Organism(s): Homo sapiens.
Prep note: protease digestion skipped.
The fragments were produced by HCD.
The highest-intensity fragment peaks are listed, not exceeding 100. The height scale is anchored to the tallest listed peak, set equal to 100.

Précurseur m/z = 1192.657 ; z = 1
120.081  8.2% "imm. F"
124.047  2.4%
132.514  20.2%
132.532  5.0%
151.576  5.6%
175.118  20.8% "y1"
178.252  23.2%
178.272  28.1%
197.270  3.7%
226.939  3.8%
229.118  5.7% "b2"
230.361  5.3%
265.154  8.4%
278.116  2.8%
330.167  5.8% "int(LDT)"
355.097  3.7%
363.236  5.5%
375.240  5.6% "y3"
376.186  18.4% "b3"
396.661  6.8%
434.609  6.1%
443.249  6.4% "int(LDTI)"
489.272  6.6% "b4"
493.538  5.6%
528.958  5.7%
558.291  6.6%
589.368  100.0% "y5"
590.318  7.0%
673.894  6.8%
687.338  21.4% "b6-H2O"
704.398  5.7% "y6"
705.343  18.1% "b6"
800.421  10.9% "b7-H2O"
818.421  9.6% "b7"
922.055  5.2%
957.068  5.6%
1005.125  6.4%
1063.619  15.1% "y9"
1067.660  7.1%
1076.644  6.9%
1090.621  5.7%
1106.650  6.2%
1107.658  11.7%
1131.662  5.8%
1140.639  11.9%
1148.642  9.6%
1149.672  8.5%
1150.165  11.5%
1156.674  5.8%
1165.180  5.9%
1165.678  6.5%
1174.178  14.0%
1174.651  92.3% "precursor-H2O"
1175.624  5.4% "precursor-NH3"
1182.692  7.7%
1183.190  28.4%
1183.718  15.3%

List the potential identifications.
EVFLDTIISR
Est. probability: 99%
Alternatives: n/a